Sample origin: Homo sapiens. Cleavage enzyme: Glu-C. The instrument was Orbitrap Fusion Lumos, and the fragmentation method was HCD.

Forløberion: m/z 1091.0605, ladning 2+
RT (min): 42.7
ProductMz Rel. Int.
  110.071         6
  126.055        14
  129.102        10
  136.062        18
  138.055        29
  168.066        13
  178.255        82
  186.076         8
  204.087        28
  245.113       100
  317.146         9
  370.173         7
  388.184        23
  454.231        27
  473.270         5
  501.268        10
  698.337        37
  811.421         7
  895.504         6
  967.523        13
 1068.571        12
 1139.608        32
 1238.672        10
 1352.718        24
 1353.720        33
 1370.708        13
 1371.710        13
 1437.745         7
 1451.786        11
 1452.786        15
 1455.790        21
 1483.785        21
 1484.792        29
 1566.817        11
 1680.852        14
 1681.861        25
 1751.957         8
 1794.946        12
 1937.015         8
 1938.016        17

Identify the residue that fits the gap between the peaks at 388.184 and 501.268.
A difference of 113.084 is observed; it matches leucine or isoleucine (L/I), residue mass 113.084.

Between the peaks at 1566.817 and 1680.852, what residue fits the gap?
A residue mass of 114.043, that of asparagine (N), matches the observed gap of 114.035.

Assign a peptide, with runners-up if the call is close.
TSQALNDVNVATRLPGLGEPE (0.99)

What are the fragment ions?
y2: 245.113
b3: 317.146
b4-H2O: 370.173
b4: 388.184
internal PGLGE: 454.231
a5: 473.270
b5: 501.268
y7: 698.337
y8: 811.421
y9: 967.523
y10: 1068.571
y11: 1139.608
y12: 1238.672
y13: 1352.718
y13 M+1: 1353.720
b13: 1370.708
b13 M+1: 1371.710
y14: 1451.786
y14 M+1: 1452.786
a14: 1455.790
b14: 1483.785
b14 M+1: 1484.792
y15: 1566.817
y16: 1680.852
y16 M+1: 1681.861
b19: 1937.015
b19 M+1: 1938.016

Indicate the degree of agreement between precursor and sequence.
The m/z calculates to 1091.0609, so the error is -0.4 ppm.